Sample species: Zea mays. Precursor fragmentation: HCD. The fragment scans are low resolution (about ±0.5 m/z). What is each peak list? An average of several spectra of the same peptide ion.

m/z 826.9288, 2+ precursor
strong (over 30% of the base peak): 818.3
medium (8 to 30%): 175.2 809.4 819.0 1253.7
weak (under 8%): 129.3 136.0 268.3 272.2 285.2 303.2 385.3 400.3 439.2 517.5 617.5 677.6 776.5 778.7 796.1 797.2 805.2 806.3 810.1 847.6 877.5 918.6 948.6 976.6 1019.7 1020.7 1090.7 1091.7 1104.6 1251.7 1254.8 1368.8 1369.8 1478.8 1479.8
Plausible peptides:
  QRDYATAAVGAFLNR | high, 99%
Chemical formula: C72H113N23O22 | Explained intensity: 77%
Labelled peaks: {"Imm-Y": 136.0, "y1": 175.2, "b2-17": 268.3, "y2-17": 272.2, "b2": 285.2, "y3-17": 385.3, "b3": 400.3, "b10^2+": 517.5, "y6": 677.6, "y7": 776.5, "precursor-18^2+": 818.3, "y8": 847.6, "b8": 877.5, "y9": 918.6, "a9": 948.6, "b9": 976.6, "y10": 1019.7, "y10 isotope": 1020.7, "y11": 1090.7, "y11 isotope": 1091.7, "b11": 1104.6, "b12": 1251.7, "y12": 1253.7, "y12 isotope": 1254.8, "y13": 1368.8, "y13 isotope": 1369.8, "b14": 1478.8, "b14 isotope": 1479.8}